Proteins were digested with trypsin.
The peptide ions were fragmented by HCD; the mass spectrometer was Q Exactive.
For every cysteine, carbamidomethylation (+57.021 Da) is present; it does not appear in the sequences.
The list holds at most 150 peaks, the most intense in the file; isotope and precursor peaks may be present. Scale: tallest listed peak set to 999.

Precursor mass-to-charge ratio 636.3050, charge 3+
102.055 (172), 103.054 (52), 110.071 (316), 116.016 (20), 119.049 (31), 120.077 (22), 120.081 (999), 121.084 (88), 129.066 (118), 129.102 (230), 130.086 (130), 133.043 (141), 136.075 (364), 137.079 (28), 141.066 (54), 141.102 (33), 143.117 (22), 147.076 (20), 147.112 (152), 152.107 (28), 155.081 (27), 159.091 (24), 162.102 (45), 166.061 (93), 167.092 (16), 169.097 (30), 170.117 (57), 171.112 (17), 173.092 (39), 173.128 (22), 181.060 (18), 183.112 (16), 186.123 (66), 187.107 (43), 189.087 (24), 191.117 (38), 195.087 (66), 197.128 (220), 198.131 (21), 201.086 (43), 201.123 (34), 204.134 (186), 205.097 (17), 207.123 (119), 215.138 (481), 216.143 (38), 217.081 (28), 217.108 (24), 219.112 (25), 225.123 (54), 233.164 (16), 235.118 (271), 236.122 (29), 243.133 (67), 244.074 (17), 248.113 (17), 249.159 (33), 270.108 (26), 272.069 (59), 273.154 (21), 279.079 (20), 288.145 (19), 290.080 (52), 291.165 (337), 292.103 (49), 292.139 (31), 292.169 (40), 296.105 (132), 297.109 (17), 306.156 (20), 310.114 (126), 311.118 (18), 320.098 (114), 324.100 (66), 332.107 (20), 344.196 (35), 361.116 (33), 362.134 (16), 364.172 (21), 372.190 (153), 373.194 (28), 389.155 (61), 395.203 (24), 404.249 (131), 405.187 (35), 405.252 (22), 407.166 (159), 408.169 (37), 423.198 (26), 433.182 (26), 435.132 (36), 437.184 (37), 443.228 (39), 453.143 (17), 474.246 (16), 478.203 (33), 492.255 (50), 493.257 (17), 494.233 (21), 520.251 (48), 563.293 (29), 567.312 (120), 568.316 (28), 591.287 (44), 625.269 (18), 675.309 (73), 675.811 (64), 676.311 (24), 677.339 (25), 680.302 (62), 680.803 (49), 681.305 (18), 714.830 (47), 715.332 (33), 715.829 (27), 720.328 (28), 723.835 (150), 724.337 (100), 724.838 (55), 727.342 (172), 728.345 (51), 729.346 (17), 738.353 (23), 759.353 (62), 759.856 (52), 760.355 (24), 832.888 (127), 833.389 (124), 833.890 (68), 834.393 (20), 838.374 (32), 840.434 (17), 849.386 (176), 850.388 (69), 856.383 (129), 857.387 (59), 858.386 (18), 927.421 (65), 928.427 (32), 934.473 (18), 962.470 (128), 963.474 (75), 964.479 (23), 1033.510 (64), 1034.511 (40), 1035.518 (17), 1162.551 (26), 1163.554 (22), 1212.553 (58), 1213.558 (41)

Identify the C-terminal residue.
K = lysine.

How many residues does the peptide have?
Residue count: 17.

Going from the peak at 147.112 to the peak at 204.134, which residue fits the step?
Between the peaks lies a gap of 57.022, matching glycine (G), for which the residue mass is 57.021.

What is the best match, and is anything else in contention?
ELFAPHGDIAECYLSGK
Confidence: 0.99
Next best: none found

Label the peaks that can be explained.
- 102.055: a1
- 110.071: immonium H
- 120.081: immonium F
- 121.084: immonium F M+1
- 129.102: y1-H2O
- 130.086: y1-NH3
- 133.043: immonium C(cam)
- 136.075: immonium Y
- 137.079: immonium Y M+1
- 141.102: AP-CO internal
- 147.112: y1
- 167.092: HG-CO internal
- 169.097: AP internal
- 173.092: AE-CO internal
- 173.128: LS-CO internal
- 183.112: LS-H2O internal
- 186.123: y2-H2O
- 187.107: y2-NH3
- 191.117: FA-CO internal
- 195.087: HG internal
- 201.086: AE internal
- 201.123: LS internal
- 204.134: y2
- 207.123: PH-CO internal
- 215.138: a2
- 216.143: a2 M+1
- 219.112: FA internal
- 225.123: b2-H2O
- 235.118: PH internal
- 236.122: PH internal M+1
- 243.133: b2
- 272.069: EC-H2O internal
- 273.154: y3-H2O
- 290.080: EC internal
- 291.165: y3
- 292.139: PHG internal
- 292.169: y3 M+1
- 296.105: CY-CO internal
- 297.109: CY-CO internal M+1
- 306.156: APH internal
- 310.114: HGD internal
- 311.118: HGD internal M+1
- 324.100: CY internal
- 361.116: AEC internal
- 364.172: y6²⁺
- 372.190: b3-H2O
- 373.194: b3-H2O M+1
- 404.249: y4
- 405.252: y4 M+1
- 407.166: PHGD internal
- 408.169: PHGD internal M+1
- 423.198: HGDI internal
- 435.132: ECY-H2O internal
- 437.184: CYL internal
- 443.228: b4-H2O
- 453.143: ECY internal
- 520.251: PHGDI internal
- 567.312: y5
- 568.316: y5 M+1
- 591.287: PHGDIA internal
- 675.309: y12²⁺
- 675.811: y12²⁺ M+1
- 676.311: y12²⁺ M+2
- 677.339: b6-H2O
- 714.830: y13-H2O²⁺
- 715.332: y13-H2O²⁺ M+1
- 715.829: y13-H2O²⁺ M+2
- 723.835: y13²⁺
- 724.337: y13²⁺ M+1
- 724.838: y13²⁺ M+2
- 727.342: y6
- 728.345: y6 M+1
- 729.346: y6 M+2
- 759.353: y14²⁺
- 759.856: y14²⁺ M+1
- 760.355: y14²⁺ M+2
- 832.888: y15²⁺
- 833.389: y15²⁺ M+1
- 833.890: y15²⁺ M+2
- 834.393: y15²⁺ M+3
- 838.374: y7-H2O
- 849.386: b8-H2O
- 850.388: b8-H2O M+1
- 856.383: y7
- 857.387: y7 M+1
- 858.386: y7 M+2
- 927.421: y8
- 928.427: y8 M+1
- 962.470: b9-H2O
- 963.474: b9-H2O M+1
- 964.479: b9-H2O M+2
- 1033.510: b10-H2O
- 1034.511: b10-H2O M+1
- 1035.518: b10-H2O M+2
- 1162.551: b11-H2O
- 1163.554: b11-H2O M+1
- 1212.553: y11
- 1213.558: y11 M+1

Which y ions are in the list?
y1, y2, y3, y4, y5, y6, y7, y8, y11, y12, y13, y14 and y15.